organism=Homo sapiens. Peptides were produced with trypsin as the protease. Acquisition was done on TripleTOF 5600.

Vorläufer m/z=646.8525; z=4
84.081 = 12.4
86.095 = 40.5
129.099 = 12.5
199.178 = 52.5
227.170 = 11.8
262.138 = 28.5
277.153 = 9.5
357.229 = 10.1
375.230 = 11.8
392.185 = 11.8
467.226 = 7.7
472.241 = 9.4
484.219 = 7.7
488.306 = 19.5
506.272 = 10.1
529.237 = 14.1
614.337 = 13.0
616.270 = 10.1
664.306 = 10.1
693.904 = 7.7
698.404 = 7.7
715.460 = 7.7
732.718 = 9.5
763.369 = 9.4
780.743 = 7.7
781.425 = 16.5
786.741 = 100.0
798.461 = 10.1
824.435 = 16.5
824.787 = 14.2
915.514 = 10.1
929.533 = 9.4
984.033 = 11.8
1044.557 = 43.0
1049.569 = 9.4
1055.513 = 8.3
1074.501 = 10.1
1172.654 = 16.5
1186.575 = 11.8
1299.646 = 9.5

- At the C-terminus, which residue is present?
  K, that is, lysine.

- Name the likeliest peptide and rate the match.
  ILYDLHSEVQTLKDDVNILLDK
Assignment confidence: confident

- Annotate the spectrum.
  84.081 is imm(K-NH3), 86.095 is imm(L/I), 199.178 is a2, 262.138 is y2, 277.153 is internal-LY, 375.230 is y3, 392.185 is internal-LYD, 467.226 is internal-LHSE, 472.241 is internal-LKDD, 488.306 is y4, 529.237 is internal-YDLH, 693.904 is y12²⁺, 698.404 is y6-NH3, 786.741 is y20³⁺, 798.461 is y14-H2O²⁺, 824.435 is y21³⁺, 915.514 is y16²⁺, 929.533 is y8, 984.033 is y17²⁺, 1044.557 is y9, 1172.654 is y10, 1299.646 is b11

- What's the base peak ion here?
  That's y20³⁺ at m/z 786.741, in other words the last 20 residues (YDLHSEVQTLKDDVNILLDK), charge 3+.

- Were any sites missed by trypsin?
  After K13; 1 in total.

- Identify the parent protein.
  Spindle and kinetochore-associated protein 3 (SKA3, Q8IX90), residues 43 to 64.